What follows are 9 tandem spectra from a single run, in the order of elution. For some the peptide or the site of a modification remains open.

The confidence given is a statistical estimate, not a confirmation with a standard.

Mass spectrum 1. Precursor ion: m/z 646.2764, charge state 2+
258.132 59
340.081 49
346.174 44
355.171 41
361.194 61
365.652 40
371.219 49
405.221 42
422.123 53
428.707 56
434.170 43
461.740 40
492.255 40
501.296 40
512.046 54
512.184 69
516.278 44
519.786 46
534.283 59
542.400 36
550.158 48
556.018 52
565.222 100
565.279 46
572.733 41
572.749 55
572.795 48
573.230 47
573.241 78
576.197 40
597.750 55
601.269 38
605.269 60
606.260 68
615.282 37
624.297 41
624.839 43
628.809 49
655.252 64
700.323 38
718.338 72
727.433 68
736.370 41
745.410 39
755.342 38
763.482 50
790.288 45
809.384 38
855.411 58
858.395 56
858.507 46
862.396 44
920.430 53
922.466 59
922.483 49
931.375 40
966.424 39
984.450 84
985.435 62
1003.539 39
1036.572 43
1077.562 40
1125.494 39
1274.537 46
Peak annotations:
361.194  y2
605.269  y4
718.338  y5
855.411  y6
984.450  y7
572.749  y8²⁺
931.375  b7
966.424  y7-H2O
Possible peptides:
* FC(+57.02)EHIDEWR	80%

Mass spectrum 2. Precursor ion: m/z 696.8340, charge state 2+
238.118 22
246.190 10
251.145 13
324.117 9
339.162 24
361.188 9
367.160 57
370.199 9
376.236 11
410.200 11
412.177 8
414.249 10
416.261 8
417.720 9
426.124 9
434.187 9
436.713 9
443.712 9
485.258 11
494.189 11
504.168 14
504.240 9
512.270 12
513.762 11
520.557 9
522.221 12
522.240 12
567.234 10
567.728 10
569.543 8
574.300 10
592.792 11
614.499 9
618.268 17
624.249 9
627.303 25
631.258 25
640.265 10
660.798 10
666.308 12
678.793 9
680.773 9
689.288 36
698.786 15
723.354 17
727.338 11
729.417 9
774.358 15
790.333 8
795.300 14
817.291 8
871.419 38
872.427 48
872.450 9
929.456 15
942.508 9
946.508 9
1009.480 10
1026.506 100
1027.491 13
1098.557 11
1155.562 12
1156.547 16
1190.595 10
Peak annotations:
504.240  y4
872.450  y8
513.762  y10²⁺
1155.562  y11
238.118  b3
367.160  b4
Possible peptides:
* GT(-18.01)PEPGPLSAAEER	35%

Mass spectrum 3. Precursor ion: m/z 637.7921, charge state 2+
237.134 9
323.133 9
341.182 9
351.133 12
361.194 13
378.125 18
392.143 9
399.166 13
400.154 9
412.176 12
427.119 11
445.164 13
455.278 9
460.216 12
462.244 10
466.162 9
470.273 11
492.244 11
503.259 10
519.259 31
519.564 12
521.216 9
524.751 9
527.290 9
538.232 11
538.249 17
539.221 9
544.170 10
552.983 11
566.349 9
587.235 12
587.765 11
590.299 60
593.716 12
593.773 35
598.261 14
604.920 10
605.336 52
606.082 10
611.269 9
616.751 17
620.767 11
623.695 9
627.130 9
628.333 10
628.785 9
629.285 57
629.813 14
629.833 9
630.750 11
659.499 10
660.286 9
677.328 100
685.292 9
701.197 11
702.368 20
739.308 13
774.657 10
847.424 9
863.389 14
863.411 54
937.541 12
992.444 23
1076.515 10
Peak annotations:
361.194  y2
462.244  y3
519.259  y4
590.299  y5
677.328  y6
863.411  y7
992.444  y8
538.249  y9²⁺
412.176  b4
598.261  b5
685.292  b6
593.773  y10-NH3²⁺
739.308  b7-NH3
628.785  p-H2O²⁺
629.285  p-NH3²⁺
399.166  int(T(-18.01)EW)
Possible peptides:
* AQT(-18.01)EWSAGTWR	90%
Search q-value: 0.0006

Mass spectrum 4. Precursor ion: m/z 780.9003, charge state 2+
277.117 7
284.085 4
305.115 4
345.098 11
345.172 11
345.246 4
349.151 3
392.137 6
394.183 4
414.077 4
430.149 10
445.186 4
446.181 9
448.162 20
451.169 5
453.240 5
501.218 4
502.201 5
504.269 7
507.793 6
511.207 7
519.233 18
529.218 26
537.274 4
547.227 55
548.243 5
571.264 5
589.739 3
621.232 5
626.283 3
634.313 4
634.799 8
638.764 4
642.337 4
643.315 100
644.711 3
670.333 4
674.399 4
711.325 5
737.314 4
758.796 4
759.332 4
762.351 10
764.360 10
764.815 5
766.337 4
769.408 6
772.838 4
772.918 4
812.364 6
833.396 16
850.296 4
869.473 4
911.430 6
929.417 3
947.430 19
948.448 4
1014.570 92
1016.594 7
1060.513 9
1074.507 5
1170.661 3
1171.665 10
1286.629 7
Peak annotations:
345.246  y3
674.399  y6
1014.570  y10
507.793  y10²⁺
1170.661  y12
448.162  b5
547.227  b6
430.149  b5-H2O
529.218  b6-H2O
519.233  a6
345.172  int(SGVT)
571.264  int(PSGVTE)
Possible peptides:
* TSDSGVPSGVTEVVVK	75%

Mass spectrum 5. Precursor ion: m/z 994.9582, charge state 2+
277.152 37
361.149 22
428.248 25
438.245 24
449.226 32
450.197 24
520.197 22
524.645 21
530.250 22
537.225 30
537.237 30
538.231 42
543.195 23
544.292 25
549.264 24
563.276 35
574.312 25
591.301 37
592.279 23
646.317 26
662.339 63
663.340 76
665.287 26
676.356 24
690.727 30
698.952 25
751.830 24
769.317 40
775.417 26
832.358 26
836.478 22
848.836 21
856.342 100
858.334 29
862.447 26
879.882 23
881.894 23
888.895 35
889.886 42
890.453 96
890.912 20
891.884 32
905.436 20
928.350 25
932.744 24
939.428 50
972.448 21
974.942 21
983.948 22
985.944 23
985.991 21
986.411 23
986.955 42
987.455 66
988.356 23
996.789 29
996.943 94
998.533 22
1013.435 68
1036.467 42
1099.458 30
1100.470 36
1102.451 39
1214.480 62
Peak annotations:
537.237  y4
769.317  y6
856.342  y7
1099.458  y10
1214.480  y11
888.895  y16²⁺
428.248  b4
591.301  b5
662.339  b6
775.417  b7
890.453  b8
520.197  y4-NH3
879.882  y16-H2O²⁺
985.944  p-H2O²⁺
450.197  int(NTYA)
1100.470  y10 iso1
Possible peptides:
* LVNTYALDSGVSTMNEM(+15.99)K	75%
* LVNTYALDSGVSTM(+15.99)NEMK	10%

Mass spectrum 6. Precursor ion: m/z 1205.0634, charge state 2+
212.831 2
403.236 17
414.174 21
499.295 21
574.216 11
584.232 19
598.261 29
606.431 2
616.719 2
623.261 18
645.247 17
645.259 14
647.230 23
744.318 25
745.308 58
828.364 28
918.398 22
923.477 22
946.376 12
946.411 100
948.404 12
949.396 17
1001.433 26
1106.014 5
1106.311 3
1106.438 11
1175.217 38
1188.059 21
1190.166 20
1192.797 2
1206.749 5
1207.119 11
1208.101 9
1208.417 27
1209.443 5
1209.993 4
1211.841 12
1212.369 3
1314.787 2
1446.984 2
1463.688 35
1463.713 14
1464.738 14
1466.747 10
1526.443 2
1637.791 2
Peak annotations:
499.295  y4
1463.713  y12
414.174  b4
574.216  b5
645.247  b6
744.318  b7
946.411  b9
Possible peptides:
* PGMQC(+57.02)AVTTPPPSYYPYPNLR	60%

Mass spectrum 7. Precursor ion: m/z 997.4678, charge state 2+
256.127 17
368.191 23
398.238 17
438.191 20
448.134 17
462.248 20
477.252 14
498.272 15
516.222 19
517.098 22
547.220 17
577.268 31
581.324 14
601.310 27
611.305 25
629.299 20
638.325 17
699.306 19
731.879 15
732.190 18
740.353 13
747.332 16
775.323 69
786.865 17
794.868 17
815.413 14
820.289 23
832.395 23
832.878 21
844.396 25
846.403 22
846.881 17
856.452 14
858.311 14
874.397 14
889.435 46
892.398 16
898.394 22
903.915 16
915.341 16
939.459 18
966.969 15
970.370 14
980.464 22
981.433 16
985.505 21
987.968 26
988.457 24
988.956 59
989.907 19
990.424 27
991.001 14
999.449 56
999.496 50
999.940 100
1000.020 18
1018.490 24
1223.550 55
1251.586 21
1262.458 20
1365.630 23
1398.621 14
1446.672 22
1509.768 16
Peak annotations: no assignments
Possible peptides: no reliable match

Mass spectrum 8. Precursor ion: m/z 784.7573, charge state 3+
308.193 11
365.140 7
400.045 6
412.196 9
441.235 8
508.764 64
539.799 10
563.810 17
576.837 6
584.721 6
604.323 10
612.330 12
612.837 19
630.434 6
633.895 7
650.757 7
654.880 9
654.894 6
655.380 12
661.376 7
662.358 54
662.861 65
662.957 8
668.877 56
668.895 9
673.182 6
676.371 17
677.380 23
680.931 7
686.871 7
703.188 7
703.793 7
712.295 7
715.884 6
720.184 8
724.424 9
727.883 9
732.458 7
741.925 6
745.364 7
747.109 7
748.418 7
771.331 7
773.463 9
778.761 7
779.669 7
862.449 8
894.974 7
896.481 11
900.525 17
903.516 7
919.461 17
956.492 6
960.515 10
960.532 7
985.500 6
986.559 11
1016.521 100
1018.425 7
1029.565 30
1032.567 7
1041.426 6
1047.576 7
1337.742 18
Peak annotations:
676.371  y6
862.449  y7
1016.521  y9
508.764  y9²⁺
662.358  y12²⁺
900.525  b7
1029.565  b8
563.810  b9²⁺
668.877  b11²⁺
778.761  p-H2O³⁺
308.193  int(PPI)
412.196  int(PGWA)
662.861  y12²⁺ iso1
Possible peptides:
* (+43.01)-YVKKPLQEPPIPGWAGYLPR	25%

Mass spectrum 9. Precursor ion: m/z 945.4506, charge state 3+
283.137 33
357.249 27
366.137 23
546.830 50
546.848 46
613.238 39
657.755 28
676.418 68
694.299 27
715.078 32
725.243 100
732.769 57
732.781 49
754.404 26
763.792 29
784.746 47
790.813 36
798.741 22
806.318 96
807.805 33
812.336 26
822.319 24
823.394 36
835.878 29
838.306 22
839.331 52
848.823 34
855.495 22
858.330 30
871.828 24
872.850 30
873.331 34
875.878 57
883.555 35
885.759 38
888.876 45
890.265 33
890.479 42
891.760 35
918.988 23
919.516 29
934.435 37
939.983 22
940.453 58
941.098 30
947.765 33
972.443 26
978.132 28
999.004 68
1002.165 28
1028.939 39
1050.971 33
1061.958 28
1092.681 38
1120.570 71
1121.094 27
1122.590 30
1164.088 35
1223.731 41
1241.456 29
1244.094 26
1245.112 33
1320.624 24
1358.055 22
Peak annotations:
357.249  y3
1092.681  y10
546.848  y10²⁺
1223.731  y11
890.479  y16²⁺
918.988  y17²⁺
999.004  y18²⁺
725.243  b6
732.781  b13²⁺
806.318  b14²⁺
871.828  b15²⁺
1061.958  b19²⁺
Possible peptides:
* YGQC(+57.02)SEIC(+57.02)GANHSFMPIVAELIPLK	90%
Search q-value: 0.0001

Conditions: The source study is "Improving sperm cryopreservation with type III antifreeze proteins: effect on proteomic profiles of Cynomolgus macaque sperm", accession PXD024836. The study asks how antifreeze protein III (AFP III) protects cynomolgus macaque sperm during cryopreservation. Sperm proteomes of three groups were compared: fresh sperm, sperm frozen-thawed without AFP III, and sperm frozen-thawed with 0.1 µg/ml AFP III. Conditions of this sample: organism: Macaca fascicularis; material: sperm. Protease used: trypsin. MS used: timsTOF Pro.